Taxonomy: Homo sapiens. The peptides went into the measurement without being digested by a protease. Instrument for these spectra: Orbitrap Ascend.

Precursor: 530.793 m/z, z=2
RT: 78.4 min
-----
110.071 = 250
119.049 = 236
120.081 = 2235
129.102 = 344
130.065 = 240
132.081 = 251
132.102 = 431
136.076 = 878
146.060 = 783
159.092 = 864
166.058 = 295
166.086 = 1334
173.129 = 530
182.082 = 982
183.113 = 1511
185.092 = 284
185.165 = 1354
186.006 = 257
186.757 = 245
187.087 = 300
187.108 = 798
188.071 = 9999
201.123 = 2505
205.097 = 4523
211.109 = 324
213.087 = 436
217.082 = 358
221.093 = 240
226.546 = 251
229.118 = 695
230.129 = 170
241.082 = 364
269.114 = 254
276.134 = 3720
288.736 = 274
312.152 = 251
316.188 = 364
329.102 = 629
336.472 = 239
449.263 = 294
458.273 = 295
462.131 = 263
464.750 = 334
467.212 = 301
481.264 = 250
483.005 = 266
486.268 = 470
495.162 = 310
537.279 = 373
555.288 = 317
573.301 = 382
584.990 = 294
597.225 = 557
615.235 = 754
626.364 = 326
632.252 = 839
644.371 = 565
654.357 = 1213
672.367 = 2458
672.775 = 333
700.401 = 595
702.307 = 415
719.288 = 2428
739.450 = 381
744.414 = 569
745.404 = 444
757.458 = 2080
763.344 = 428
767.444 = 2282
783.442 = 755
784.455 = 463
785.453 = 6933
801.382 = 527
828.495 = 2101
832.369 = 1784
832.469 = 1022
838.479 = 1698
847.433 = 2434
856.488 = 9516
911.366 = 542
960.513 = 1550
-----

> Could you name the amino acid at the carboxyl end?
Tryptophan (W)

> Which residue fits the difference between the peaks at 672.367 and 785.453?
A residue mass of 113.084, that of leucine or isoleucine (L/I), matches the observed gap of 113.086.

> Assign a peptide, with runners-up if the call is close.
1. EVTRSVIAW	0.99

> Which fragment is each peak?
159.092 imm. W, 187.087 y_1-H2O, 187.108 internal SV, 201.123 a_2, 205.097 y_1, 211.109 b_2-H2O, 229.118 b_2, 276.134 y_2, 312.152 b_3-H2O, 458.273 a_4, 486.268 b_4, 555.288 b_5-H2O, 573.301 b_5, 644.371 a_6, 654.357 b_6-H2O, 672.367 b_6, 757.458 a_7, 767.444 b_7-H2O, 785.453 b_7, 828.495 a_8, 832.469 y_7, 838.479 b_8-H2O, 856.488 b_8